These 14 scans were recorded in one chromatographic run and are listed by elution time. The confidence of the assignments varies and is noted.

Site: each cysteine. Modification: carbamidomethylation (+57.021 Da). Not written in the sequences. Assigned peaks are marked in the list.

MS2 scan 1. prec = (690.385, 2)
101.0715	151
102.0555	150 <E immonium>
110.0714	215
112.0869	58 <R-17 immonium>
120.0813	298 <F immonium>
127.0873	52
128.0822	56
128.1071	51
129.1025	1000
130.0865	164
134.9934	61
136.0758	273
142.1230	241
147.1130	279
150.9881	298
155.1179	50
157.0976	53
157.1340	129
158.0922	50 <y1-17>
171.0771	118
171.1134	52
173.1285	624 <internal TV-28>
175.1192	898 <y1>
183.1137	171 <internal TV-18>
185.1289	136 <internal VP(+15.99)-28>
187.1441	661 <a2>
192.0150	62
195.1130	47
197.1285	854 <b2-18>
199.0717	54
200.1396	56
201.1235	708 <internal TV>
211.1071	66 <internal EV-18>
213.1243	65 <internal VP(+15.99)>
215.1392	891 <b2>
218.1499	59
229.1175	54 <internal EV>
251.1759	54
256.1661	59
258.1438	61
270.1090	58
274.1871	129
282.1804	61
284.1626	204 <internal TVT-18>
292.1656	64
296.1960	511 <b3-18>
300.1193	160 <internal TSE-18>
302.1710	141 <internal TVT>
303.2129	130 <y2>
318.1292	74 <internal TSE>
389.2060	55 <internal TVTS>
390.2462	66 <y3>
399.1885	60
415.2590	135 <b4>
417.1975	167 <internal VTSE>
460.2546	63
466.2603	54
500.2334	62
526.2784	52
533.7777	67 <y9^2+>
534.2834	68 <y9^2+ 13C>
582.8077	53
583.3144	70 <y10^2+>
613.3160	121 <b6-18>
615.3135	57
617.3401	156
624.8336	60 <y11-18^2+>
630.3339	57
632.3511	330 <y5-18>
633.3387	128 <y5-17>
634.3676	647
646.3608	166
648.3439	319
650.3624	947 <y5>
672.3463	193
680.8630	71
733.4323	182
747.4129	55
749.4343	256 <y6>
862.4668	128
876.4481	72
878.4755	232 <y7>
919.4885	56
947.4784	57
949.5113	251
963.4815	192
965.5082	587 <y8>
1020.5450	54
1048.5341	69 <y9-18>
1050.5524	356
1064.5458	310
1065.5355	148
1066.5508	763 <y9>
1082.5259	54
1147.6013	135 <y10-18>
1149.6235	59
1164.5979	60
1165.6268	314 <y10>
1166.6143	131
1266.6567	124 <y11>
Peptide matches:
1. ITVTSEVP(+15.99)FSKR	70%
Neutral mass: 1378.755 Da

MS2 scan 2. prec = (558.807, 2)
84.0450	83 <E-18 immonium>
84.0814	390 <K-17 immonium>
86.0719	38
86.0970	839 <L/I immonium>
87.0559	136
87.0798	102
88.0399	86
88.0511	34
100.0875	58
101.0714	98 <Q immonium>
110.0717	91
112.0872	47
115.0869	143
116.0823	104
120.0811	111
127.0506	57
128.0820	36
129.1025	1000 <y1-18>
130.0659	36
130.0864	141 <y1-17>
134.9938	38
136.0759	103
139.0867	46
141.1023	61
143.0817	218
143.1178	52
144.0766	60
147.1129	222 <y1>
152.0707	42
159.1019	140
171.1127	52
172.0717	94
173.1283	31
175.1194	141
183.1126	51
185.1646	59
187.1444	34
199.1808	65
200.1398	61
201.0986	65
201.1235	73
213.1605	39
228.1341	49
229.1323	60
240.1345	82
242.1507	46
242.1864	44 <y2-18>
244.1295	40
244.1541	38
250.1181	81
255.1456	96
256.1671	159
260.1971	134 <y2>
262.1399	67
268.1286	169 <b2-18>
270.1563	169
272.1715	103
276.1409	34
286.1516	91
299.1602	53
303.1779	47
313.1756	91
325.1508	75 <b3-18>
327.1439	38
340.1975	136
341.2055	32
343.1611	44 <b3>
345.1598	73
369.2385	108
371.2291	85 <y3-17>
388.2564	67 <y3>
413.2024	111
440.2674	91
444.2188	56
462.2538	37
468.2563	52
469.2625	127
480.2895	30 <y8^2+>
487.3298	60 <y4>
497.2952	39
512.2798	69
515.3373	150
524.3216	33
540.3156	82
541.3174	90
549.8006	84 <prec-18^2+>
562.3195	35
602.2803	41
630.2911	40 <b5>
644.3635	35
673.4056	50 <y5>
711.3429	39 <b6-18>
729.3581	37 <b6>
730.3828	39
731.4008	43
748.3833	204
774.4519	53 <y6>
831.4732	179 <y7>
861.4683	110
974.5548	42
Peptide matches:
1. (+27.99)-EKGTWVQLK	85%
Mods: formylation on the N-terminus
Formula: C51H81N13O15
Neutral mass: 1115.599 Da

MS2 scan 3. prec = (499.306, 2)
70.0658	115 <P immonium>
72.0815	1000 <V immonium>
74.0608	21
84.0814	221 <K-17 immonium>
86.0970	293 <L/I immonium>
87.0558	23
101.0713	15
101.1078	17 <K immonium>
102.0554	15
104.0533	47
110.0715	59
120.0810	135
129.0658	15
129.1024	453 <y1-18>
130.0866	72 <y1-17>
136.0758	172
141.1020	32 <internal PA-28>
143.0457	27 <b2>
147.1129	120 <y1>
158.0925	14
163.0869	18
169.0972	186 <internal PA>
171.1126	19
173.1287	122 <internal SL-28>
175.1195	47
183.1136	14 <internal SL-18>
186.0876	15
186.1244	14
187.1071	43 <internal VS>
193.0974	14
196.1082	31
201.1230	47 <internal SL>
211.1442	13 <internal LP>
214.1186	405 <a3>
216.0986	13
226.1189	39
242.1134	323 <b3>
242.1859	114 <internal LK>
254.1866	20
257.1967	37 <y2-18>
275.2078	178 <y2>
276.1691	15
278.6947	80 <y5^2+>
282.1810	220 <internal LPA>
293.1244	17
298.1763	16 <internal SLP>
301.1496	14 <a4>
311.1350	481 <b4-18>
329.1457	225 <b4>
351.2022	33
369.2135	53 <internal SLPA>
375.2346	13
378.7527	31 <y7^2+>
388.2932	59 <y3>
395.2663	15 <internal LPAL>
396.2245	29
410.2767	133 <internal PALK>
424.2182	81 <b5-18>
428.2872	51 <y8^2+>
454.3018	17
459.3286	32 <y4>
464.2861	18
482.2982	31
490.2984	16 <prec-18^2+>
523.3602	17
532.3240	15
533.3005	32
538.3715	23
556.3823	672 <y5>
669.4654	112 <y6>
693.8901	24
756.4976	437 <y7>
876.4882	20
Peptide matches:
1. (+27.99)-GGVSLPALKK	85%
Mods: formylation on the N-terminus
Formula: C45H80N12O13
Neutral mass: 996.597 Da

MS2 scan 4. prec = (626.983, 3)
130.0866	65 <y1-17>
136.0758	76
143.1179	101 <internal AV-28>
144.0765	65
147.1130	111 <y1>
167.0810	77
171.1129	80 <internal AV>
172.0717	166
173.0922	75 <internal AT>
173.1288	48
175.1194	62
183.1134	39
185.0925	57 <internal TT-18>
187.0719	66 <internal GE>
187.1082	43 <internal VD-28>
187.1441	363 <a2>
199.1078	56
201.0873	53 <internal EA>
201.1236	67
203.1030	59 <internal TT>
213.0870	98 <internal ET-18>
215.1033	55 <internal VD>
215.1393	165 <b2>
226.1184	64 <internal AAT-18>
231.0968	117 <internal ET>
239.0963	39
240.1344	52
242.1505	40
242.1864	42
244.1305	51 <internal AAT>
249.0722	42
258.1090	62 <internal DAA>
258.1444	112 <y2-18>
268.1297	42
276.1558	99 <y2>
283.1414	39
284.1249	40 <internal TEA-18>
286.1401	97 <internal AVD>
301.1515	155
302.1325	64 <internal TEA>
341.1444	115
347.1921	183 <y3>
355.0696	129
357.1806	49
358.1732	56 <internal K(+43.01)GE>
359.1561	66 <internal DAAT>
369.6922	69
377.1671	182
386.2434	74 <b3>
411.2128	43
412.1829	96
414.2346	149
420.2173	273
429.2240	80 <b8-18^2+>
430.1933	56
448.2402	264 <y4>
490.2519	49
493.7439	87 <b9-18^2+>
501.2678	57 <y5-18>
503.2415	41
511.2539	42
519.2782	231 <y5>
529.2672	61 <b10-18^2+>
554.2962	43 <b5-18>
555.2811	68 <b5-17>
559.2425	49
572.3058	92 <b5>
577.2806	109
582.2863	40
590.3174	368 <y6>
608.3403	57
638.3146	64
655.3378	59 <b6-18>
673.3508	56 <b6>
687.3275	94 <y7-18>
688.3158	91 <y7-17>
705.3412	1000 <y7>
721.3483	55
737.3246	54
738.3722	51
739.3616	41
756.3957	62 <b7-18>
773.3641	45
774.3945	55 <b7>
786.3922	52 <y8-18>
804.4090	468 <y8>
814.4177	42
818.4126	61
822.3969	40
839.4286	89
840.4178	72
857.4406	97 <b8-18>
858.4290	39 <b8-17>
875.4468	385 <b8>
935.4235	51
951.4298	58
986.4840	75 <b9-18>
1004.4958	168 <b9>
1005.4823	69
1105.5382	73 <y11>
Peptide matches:
1. TLK(+43.01)GETTTEAVDAATAEK	85%
2. (+43.01)-TLKGETTTEAVDAATAEK	5%
Mods: carbamylation on K3
Formula: C77H131N21O33
Neutral mass: 1877.927 Da

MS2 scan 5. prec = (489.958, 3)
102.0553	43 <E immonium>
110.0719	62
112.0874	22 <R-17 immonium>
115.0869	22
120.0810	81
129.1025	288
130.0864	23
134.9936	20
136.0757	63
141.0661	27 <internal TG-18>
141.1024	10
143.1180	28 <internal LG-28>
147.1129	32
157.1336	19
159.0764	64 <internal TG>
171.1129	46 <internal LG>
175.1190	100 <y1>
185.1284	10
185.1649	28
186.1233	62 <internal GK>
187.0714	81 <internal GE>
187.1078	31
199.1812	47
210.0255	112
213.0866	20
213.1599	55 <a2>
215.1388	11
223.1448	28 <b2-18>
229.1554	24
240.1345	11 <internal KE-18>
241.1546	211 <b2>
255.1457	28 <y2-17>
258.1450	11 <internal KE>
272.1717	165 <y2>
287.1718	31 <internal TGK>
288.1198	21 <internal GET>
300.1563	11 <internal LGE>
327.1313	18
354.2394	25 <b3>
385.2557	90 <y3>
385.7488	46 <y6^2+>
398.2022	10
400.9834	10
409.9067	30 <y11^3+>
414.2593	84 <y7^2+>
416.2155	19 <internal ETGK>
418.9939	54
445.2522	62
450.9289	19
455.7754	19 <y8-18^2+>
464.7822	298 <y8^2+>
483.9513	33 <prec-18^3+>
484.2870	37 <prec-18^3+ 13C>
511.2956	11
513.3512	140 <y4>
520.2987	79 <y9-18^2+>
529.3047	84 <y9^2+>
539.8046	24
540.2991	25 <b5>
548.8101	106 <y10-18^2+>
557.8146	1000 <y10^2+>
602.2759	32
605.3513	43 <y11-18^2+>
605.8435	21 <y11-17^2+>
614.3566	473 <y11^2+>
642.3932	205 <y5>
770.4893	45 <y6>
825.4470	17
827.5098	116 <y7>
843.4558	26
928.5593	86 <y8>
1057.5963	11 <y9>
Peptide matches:
1. (+27.99)-VLLGETGKEKLPR	85%
Mods: formylation on the N-terminus
Formula: C65H114N18O20
Neutral mass: 1466.852 Da

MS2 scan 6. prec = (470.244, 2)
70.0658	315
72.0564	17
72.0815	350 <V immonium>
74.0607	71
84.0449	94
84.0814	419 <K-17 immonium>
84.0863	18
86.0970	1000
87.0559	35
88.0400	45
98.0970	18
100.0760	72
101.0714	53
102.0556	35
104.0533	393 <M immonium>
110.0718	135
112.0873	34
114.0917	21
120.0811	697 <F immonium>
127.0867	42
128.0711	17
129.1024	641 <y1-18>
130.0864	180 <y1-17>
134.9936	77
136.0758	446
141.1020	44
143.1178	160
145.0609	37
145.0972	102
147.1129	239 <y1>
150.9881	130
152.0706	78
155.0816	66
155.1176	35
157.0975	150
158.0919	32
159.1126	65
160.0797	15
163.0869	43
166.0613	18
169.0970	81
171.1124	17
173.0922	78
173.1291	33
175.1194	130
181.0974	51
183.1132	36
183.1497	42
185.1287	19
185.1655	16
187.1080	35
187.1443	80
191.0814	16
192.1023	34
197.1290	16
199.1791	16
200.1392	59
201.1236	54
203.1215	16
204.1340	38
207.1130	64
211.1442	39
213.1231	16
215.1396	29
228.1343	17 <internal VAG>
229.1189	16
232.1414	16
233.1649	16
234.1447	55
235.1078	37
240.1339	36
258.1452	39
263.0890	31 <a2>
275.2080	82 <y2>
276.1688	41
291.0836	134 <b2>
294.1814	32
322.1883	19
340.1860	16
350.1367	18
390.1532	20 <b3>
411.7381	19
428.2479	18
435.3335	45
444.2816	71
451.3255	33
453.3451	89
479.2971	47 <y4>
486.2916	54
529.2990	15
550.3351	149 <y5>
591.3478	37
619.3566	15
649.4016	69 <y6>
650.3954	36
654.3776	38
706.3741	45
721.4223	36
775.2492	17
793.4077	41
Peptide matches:
1. (+27.99)-MMVAGFKK	55%
Neutral mass: 938.473 Da

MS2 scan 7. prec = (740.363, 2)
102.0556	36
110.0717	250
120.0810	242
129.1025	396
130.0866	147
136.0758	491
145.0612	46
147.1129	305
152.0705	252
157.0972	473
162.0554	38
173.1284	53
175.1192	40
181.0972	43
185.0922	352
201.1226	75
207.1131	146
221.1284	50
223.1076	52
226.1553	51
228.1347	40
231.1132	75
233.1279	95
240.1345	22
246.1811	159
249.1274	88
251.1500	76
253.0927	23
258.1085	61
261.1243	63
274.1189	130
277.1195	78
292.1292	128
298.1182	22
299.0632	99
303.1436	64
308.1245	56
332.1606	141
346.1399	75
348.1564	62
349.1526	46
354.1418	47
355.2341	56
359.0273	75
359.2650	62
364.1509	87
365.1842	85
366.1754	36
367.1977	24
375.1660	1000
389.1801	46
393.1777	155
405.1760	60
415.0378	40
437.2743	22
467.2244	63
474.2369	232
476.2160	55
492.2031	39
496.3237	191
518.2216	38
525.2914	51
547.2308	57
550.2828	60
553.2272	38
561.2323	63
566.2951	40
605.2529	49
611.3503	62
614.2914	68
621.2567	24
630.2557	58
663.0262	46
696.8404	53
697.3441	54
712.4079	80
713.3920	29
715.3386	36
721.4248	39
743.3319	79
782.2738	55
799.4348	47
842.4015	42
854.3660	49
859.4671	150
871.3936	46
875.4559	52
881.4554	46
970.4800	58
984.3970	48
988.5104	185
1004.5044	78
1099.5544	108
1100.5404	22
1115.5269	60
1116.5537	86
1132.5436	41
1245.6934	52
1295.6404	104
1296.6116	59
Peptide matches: no confident match
Neutral mass: 1478.711 Da

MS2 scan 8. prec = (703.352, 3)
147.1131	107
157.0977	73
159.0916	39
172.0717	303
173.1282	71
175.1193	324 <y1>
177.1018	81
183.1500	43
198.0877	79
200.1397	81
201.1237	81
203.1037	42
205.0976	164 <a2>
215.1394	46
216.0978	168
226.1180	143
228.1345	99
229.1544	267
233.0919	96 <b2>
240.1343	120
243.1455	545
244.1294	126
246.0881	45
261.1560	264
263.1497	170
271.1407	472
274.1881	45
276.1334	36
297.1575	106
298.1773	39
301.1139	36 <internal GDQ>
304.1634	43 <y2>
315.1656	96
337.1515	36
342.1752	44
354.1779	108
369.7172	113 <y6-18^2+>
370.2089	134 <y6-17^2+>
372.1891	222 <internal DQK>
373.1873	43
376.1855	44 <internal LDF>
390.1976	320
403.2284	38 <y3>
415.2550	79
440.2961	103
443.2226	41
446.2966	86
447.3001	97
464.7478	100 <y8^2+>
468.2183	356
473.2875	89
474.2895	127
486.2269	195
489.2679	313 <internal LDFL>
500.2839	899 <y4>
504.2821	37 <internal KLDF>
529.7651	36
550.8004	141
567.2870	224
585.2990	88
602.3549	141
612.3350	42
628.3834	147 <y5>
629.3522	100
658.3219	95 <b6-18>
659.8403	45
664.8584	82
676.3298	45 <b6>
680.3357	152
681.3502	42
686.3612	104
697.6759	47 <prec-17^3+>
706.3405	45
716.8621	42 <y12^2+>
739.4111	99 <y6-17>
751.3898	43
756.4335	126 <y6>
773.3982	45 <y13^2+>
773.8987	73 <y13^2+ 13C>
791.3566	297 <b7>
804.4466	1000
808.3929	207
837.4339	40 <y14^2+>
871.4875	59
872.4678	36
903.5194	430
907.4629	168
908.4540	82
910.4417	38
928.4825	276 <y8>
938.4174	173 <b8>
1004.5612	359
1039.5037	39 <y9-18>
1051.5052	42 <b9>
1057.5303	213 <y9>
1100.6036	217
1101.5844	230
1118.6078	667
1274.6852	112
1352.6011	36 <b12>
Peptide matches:
1. (+27.99)-GFSDKLDFLEGDQKPVER	60%
2. GFS(+27.99)DKLDFLEGDQKPVER	10%
Neutral mass: 2107.034 Da

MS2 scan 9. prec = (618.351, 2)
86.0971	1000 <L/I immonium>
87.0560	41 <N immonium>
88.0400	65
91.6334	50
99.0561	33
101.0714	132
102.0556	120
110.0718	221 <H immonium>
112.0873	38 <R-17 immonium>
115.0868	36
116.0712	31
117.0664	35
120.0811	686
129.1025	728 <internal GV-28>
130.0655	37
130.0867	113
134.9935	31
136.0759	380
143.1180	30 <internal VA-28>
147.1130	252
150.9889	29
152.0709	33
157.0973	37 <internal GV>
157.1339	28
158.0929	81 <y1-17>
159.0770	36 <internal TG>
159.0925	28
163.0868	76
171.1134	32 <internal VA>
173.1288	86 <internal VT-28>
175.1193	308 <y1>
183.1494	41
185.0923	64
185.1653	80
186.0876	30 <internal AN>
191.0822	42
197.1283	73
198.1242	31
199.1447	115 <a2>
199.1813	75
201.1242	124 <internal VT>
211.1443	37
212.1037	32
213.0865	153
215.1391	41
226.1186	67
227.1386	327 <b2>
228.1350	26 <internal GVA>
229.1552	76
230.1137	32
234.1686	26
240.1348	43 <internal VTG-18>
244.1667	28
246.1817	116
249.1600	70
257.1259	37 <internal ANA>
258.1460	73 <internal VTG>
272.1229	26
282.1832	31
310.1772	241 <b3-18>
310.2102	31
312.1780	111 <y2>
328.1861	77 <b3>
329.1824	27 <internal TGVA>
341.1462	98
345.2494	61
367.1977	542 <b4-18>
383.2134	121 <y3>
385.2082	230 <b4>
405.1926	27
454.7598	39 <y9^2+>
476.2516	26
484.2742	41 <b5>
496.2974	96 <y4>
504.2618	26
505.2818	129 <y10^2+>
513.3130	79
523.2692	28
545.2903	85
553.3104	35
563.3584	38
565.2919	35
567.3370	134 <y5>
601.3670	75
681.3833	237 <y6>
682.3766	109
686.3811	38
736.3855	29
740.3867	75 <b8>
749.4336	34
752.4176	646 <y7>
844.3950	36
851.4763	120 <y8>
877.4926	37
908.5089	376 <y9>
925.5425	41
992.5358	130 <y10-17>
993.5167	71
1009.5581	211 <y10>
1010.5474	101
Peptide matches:
1. (+27.99)-VVTGVANALAHR	85%
Mods: formylation on the N-terminus
Formula: C53H90N18O16
Neutral mass: 1234.687 Da

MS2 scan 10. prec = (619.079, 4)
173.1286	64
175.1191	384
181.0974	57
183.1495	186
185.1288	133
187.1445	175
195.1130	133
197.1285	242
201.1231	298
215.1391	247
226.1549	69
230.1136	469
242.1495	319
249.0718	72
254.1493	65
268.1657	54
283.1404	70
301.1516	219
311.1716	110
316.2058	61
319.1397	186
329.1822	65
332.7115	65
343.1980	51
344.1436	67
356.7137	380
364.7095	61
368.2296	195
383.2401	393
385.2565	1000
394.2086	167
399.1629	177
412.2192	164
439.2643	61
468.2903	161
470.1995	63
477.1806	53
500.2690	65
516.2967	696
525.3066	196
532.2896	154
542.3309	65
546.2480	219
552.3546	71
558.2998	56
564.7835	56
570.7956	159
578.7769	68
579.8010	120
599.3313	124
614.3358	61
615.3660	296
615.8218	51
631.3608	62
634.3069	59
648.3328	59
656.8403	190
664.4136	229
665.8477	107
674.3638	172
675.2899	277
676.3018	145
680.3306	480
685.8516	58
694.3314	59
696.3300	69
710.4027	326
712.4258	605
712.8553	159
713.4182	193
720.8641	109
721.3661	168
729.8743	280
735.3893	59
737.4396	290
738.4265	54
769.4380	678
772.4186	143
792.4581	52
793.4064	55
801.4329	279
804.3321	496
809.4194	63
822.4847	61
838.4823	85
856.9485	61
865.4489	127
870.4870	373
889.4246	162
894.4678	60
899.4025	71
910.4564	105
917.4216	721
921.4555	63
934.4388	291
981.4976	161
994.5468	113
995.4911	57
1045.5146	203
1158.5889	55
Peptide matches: no reliable match
Neutral mass: 2472.287 Da

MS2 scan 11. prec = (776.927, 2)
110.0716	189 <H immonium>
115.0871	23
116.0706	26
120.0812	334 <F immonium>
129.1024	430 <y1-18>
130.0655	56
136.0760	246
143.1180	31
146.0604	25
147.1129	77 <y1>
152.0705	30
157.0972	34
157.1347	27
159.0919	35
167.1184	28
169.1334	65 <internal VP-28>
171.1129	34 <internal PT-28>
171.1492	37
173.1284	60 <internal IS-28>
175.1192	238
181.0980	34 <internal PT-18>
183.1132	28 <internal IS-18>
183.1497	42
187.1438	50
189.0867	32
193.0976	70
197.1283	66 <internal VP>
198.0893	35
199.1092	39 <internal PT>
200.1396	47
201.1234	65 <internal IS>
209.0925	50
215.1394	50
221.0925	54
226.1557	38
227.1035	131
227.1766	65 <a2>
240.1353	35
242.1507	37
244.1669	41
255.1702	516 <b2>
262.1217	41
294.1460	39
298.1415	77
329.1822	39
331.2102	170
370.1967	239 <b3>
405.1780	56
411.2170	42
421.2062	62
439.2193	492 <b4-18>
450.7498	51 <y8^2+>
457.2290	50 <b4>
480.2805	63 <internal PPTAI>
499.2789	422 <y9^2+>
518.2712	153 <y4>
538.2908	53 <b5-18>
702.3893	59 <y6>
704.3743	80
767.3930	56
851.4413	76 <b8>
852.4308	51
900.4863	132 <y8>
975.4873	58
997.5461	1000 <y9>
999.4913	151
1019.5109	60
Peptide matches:
1. (+27.99)-LLDSVPPTAISHFK	90%
Mods: formylation on the N-terminus
Formula: C72H113N17O21
Neutral mass: 1551.839 Da

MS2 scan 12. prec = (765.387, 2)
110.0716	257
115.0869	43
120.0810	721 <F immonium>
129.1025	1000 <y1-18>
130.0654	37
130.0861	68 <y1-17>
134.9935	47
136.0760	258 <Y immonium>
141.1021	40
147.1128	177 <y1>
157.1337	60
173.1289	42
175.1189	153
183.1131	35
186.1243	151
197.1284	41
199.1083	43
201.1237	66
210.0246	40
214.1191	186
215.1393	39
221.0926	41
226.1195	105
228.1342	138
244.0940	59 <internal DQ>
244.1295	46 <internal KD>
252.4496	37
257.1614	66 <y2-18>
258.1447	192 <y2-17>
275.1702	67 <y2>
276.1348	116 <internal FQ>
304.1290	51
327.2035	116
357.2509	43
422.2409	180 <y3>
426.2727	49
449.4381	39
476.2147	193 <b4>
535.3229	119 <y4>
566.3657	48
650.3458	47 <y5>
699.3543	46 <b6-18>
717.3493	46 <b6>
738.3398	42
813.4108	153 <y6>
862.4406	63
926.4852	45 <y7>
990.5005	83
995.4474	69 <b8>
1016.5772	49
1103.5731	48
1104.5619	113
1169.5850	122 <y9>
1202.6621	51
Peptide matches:
1. (+27.99)-GFKDQIYDIFQK	85%
Mods: formylation on the N-terminus
Formula: C72H104N16O21
Neutral mass: 1528.759 Da

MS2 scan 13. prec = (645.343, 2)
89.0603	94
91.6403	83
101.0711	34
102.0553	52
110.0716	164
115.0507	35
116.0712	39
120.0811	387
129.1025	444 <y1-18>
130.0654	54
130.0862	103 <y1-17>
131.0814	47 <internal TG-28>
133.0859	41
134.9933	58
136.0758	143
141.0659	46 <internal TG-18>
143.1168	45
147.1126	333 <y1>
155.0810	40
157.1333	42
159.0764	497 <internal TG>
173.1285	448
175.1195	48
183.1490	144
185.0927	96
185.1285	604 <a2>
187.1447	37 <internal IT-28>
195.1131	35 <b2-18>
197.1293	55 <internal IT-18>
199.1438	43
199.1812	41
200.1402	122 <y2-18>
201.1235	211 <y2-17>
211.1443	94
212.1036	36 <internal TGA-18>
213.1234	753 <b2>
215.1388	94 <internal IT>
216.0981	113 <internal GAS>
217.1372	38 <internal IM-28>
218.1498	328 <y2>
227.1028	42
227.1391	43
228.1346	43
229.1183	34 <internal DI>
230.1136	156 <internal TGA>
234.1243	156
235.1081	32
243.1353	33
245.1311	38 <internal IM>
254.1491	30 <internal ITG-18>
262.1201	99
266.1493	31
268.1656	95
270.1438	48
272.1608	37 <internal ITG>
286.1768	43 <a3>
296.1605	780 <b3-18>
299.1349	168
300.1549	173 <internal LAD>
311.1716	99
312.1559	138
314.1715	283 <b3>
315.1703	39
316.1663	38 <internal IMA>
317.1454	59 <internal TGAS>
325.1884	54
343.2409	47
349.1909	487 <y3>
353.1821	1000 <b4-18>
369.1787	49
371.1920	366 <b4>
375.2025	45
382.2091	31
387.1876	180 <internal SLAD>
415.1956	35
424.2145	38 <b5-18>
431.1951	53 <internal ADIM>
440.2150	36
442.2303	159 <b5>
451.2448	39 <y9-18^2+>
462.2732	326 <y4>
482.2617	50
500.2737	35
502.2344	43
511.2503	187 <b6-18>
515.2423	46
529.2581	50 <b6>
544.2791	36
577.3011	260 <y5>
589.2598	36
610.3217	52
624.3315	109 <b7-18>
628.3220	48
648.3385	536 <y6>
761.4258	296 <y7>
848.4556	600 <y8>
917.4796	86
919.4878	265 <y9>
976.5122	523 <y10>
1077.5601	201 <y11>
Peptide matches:
1. (+27.99)-AITGASLADIMAK	90%
Mods: formylation on the N-terminus
Formula: C55H96N14O19S
Neutral mass: 1288.671 Da

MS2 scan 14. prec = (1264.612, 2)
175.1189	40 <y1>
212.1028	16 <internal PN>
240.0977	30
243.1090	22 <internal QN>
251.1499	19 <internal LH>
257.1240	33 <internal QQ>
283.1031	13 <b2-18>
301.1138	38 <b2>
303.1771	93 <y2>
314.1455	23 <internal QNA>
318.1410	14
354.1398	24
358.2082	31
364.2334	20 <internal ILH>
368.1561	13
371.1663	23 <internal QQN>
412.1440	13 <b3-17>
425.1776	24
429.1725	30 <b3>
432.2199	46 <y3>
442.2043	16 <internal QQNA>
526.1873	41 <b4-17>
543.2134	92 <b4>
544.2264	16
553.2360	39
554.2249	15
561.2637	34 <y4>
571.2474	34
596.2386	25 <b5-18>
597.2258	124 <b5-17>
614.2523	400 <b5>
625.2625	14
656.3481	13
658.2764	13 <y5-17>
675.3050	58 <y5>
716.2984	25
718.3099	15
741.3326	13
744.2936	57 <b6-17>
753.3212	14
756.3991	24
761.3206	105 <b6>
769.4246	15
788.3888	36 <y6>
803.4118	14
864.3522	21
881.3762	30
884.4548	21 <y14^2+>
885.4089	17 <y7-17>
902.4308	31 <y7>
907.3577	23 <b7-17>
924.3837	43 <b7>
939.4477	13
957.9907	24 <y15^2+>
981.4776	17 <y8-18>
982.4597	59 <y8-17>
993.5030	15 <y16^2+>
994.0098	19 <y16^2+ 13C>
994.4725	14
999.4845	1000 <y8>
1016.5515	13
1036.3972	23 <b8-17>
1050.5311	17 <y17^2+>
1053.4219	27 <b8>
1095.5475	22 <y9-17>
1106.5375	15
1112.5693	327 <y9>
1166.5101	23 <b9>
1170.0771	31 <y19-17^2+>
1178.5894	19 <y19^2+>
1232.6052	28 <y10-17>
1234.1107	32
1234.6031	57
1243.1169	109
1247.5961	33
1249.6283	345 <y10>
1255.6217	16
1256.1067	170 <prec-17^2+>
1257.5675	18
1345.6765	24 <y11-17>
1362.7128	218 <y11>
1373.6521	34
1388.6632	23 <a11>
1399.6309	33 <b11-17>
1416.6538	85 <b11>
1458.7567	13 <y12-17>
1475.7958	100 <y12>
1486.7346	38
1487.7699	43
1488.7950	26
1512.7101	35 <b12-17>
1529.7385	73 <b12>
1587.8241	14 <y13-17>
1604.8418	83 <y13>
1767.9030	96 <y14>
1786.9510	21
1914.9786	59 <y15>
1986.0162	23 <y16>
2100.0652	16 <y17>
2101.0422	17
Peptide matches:
1. (+43.01)-EQQNAFYEILHLPNLNEEQR	90%
Mods: carbamylation on the N-terminus
Formula: C110H166N32O37
Neutral mass: 2527.209 Da

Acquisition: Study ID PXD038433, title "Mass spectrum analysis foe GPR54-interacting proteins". In terms of species, the sample is from Mus musculus. The study asks how the GPCR Gpr54, activated by kisspeptin-10 (Kp-10), controls Src kinase activity in osteoclasts. Gpr54 was immunoprecipitated from RAW264.7 macrophage lysates with or without 20 minutes of Kp-10 treatment, and co-precipitated proteins, especially phosphatases, were identified by label-free mass spectrometry. Sample conditions: strain: RAW264.7; material: macrophage cell line whole-cell lysate; time: 20 minutes; extract: anti-Gpr54 immunoprecipitation, on-bead tryptic digest. The enzyme used for digestion was trypsin. Note that the data were acquired on Q Exactive with HCD fragmentation.